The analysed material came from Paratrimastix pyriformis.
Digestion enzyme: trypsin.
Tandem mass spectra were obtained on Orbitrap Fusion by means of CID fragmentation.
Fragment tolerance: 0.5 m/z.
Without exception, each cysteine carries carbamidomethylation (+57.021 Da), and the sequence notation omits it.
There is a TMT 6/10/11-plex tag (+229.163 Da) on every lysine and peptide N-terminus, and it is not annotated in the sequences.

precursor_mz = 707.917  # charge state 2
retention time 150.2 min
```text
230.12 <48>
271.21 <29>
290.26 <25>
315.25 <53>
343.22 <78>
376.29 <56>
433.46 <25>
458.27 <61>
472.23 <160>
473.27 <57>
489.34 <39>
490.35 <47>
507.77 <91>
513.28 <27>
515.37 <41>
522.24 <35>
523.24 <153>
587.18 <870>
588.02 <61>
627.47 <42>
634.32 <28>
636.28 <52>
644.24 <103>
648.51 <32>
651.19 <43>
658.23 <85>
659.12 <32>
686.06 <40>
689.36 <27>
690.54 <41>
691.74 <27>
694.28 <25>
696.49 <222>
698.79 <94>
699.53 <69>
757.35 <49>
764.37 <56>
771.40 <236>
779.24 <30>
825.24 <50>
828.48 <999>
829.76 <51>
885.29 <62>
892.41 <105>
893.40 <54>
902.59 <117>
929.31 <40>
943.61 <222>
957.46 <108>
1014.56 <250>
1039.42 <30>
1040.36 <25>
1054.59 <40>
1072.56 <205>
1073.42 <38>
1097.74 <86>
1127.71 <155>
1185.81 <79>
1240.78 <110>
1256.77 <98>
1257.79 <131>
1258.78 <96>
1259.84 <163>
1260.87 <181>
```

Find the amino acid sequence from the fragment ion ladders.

The neutral mass calculated from the precursor m/z 707.917 and charge 2+ is 1413.819 Da.

y ladder as read from the C-terminus, with water plus a proton (19.018) as the base:
y ion 458.27: +439.25 = an unread stretch
y ion 644.24: +185.97 = W
y ion 757.35: +113.11 = L/I
y ion 828.48: +71.13 = A
y ion 943.61: +115.13 = D
y ion 1072.56: +128.95 = E
What remains between the final y ion and the whole peptide (MH+)? 342.27 = L/I with the terminal +229.16

b ladder (N-terminus first), start = proton (1.007):
b1 343.22: +342.21 = L/I with the terminal +229.16
b2 472.23: +129.01 = E
b3 587.18: +114.95 = D
b4 658.23: +71.05 = A
b5 771.40: +113.17 = L/I
b6 957.46: +186.06 = W
b7 1014.56: +57.10 = G
b8 1127.71: +113.15 = L/I
b9 1240.78: +113.07 = L/I
From: last b ion; to: whole peptide (MH+ - H2O); difference: 156.04 = R

The matched peptide is LEDALWGLIR, calculated mass 1413.818 Da. Note that the steps do not separate L from I.

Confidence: 0.99
Identified fragments: 828.48 y7, 587.18 b3, 1014.56 b7, 771.40 b5, 943.61 y8, 1072.56 y9, 472.23 b2, 1127.71 b8, 1240.78 b9, 957.46 b6, 644.24 y5, 698.79 p-H2O^2+, 658.23 b4, 343.22 b1, 458.27 y4, 588.02 b3 M+1, 473.27 b2 M+1, 315.25 a1, 757.35 y6, 627.47 y5-NH3, 1054.59 y9-H2O, 1073.42 y9 M+1, 659.12 b4 M+1, 271.21 y2-NH3